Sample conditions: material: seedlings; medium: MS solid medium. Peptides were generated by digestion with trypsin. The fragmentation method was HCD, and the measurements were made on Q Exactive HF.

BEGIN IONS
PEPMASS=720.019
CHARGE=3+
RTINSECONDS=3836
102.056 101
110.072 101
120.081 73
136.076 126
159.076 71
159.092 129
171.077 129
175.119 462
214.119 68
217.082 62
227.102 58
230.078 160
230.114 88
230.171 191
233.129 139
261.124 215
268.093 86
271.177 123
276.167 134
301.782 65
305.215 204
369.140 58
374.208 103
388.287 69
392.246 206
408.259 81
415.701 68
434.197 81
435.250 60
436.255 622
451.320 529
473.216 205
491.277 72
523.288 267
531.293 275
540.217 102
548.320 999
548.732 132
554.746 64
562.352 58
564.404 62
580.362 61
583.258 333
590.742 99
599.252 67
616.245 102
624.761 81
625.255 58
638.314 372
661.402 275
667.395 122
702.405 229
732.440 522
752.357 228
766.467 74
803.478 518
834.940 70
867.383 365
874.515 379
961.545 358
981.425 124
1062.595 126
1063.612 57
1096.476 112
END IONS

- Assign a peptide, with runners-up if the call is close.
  {"(+304.21)-MSDNDNDTSAAAIPYIR": "firm, 99%"}

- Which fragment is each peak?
  548.320: y4
436.255: b1
732.440: y6
803.478: y7
175.119: y1
874.515: y8
638.314: b3
867.383: b5
961.545: y9
661.402: y5
531.293: y4-NH3
523.288: b2
752.357: b4
261.124: internal PY
305.215: cleaved tag
230.078: internal DN
233.129: internal PY-CO
136.076: Y immonium
1062.595: y10
981.425: b6
271.177: y2-NH3
374.208: internal IPY
230.114: internal SAA
408.259: a1
159.076: internal SA
214.119: internal AAA
217.082: internal DT

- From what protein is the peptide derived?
  Protein ECERIFERUM 2 (CER2, Q39048), residues 80 to 96; the same sequence is also encoded elsewhere (other genes: 1).

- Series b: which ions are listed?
  b1, b2, b3, b4, b5 and b6.

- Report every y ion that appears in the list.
  y1, y4, y5, y6, y7, y8, y9 and y10.

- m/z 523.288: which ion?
  Ion b2 is the peak at m/z 523.288: the first 2 residues (MS), charge 1+.